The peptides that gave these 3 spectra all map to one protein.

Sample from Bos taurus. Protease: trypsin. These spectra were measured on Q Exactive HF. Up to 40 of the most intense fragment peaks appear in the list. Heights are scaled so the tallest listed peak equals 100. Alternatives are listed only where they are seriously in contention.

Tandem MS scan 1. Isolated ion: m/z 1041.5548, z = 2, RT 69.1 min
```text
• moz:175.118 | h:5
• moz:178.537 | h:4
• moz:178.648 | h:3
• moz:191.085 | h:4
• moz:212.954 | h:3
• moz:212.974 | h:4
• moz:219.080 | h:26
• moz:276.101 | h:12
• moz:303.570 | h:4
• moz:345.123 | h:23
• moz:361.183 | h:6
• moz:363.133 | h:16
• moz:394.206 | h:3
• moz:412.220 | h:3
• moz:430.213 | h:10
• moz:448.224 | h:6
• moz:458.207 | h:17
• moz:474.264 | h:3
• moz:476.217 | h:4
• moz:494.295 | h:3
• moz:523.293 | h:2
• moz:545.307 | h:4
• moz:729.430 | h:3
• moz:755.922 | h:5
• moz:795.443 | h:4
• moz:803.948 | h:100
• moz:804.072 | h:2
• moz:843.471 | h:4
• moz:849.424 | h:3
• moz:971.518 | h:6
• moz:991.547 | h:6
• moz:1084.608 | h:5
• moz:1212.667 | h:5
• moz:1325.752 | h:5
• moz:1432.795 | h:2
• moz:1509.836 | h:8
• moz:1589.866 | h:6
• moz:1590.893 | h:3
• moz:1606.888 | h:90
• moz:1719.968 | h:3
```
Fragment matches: y15++ at 803.948, y15 at 1606.888, b2 at 219.080, b4-H2O at 345.123, b5-H2O at 458.207, b4 at 363.133, b3 at 276.101, y14 at 1509.836, a5 at 448.224, y15-NH3 at 1589.866, y3 at 361.183, y9 at 971.518, y10 at 1084.608, y12 at 1325.752, y1 at 175.118, y11 at 1212.667, y8 at 843.471, y5 at 545.307, a2 at 191.085, b5 at 476.217, b5-CH4SO at 412.220, y4 at 474.264, y16 at 1719.968, y7 at 729.430
Sequence: M(+15.99)AGSIPPSLQLQNLAALGER - 99%

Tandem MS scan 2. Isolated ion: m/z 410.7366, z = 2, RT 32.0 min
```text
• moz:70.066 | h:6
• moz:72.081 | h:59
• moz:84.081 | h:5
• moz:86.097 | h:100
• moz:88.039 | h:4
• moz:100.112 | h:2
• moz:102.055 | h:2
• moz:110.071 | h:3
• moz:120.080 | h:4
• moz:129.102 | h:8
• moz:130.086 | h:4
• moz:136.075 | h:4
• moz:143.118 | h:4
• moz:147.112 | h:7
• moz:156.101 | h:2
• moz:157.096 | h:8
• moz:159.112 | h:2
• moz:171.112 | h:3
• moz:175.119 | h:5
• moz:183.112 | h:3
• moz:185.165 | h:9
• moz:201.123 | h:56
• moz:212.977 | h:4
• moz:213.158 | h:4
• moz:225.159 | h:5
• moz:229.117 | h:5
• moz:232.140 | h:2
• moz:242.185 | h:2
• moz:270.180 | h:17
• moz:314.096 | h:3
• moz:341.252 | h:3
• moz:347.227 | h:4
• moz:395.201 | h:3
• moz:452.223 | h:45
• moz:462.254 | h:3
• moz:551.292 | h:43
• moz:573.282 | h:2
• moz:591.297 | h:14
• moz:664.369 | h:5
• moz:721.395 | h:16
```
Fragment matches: L/I immonium at 86.097, V immonium at 72.081, y4 at 452.223, y5 at 551.292, b3 at 270.180, y7 at 721.395, internal IV-CO at 185.165, a2 at 129.102, b2 at 157.096, y1 at 175.119, y6 at 664.369, internal GI-CO at 143.118, internal IV at 213.158, Y immonium at 136.075, y3 at 395.201, internal GI at 171.112, a3 at 242.185, y2 at 232.140
Sequence: VGIVGYGR - 99%

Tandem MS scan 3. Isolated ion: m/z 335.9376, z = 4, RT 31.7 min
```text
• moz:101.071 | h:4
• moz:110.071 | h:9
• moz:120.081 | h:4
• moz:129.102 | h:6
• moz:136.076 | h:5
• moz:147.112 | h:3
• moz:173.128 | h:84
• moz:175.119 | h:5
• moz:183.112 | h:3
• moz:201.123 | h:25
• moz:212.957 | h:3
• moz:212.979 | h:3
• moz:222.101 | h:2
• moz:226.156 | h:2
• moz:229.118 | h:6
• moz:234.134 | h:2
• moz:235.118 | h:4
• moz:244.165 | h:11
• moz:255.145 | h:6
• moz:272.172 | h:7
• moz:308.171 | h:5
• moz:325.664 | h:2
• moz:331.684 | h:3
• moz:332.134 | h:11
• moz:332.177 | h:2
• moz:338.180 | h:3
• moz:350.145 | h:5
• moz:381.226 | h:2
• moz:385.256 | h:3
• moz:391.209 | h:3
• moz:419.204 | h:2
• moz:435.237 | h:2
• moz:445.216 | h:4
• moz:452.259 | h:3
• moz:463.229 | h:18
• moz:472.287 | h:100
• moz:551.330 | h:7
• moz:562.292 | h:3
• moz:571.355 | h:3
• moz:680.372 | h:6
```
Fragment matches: b4 at 463.229, b3-H2O at 332.134, y2 at 244.165, H immonium at 110.071, y5 at 551.330, y6 at 680.372, y1-H2O at 129.102, b3 at 350.145, internal VAH at 308.171, b2 at 235.118, b4-H2O at 445.216, y4 at 452.259, y1 at 147.112, precursor-NH3++++ at 331.684, b5 at 562.292, y4-NH3 at 435.237, y2-H2O at 226.156, y6-NH3++ at 332.177, y3 at 381.226
Sequence: HPDLVVEVAHPK - 99%

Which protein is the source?
Aspartate dehydrogenase domain-containing protein (ASPDH, A0AAA9RUK0).

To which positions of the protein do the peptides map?
VGIVGYGR (171-178), MAGSIPPSLQLQNLAALGER (209-228), HPDLVVEVAHPK (229-240).

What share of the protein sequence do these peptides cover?
9% coverage, from 40 of 431 residues.